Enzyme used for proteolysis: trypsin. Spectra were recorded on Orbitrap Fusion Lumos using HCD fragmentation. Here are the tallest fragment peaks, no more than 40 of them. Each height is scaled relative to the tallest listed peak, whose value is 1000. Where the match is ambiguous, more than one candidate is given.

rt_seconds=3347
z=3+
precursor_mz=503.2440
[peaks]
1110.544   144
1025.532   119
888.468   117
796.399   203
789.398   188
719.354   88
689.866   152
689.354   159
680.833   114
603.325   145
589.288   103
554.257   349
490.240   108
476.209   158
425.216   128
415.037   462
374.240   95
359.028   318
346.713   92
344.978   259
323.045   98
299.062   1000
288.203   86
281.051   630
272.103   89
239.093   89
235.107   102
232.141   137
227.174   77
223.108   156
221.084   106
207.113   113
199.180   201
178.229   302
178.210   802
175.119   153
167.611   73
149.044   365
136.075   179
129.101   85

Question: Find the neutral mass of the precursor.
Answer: Subtract 1.00728 from the m/z and multiply the result by 3: 1506.710 Da.

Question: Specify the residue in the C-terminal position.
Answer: Arginine [R].

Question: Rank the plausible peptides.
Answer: FSYSNLK[+114.0429]EYSR (confidence 99%)

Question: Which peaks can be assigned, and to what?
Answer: 136.075 [imm. Y]; 175.119 [y1]; 207.113 [a2]; 235.107 [b2]; 425.216 [y3]; 554.257 [y4]; 680.833 [y10^2+]; 796.399 [y5]; 1110.544 [y8]

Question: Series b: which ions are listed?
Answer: b2.

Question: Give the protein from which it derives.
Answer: Centromere protein L (CENPL, Q8N0S6), residues 83 to 93.